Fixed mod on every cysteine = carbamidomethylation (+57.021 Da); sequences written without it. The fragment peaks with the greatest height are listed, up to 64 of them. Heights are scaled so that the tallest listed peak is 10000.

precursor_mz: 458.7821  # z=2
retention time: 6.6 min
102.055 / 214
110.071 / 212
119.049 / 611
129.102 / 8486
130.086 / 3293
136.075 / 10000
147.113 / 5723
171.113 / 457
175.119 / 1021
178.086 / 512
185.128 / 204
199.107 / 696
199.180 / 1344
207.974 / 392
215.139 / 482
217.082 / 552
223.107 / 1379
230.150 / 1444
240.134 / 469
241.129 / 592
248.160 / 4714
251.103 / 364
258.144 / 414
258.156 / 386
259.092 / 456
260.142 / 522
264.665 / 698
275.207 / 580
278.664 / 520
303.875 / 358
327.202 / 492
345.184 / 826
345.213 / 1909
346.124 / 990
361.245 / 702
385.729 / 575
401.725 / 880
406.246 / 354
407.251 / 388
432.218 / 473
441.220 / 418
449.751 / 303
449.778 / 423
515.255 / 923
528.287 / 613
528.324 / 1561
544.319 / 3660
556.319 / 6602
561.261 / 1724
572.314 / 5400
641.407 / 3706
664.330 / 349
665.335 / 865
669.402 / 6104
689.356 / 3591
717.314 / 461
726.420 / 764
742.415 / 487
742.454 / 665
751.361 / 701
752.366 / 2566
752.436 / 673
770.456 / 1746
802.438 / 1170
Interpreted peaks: 129.102: y(1)-H2O; 556.319: b(5); 669.402: b(6); 147.113: y(1); 248.160: y(2); 641.407: a(6); 130.086: y(1)-NH3; 770.456: b(7); 528.324: a(5); 230.150: y(2)-H2O; 361.245: y(3); 752.436: b(7)-H2O; 742.454: a(7); 241.129: b(2)-NH3; 385.729: b(7) 2+; 278.664: b(5) 2+; 449.778: prec-H2O 2+; 258.156: b(2)
Hits:
1) TRQAVITK [fairly confident, 95%]
Elemental formula: C39H73N13O12; Calculated monoisotopic mass: 915.5502 Da; Mass error: -0.6 ppm; Matched intensity: 48%; Bond coverage: 4 of 7; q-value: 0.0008; Source protein: ATP synthase F(1) complex subunit gamma, mitochondrial (ATP5F1C, P36542); Measured neutral mass: 915.550 Da

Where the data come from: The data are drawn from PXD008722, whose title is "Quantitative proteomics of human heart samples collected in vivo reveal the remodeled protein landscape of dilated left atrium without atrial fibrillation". organism=Homo sapiens. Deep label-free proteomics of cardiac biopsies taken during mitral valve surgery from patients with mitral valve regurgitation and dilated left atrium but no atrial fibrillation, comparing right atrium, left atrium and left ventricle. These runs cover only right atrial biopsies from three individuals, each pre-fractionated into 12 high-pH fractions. Recorded for this sample: material: right atrium biopsy; clinical group: mitral valve regurgitation; fraction: 2. The proteins were cleaved with trypsin. Instrument: Q Exactive, HCD.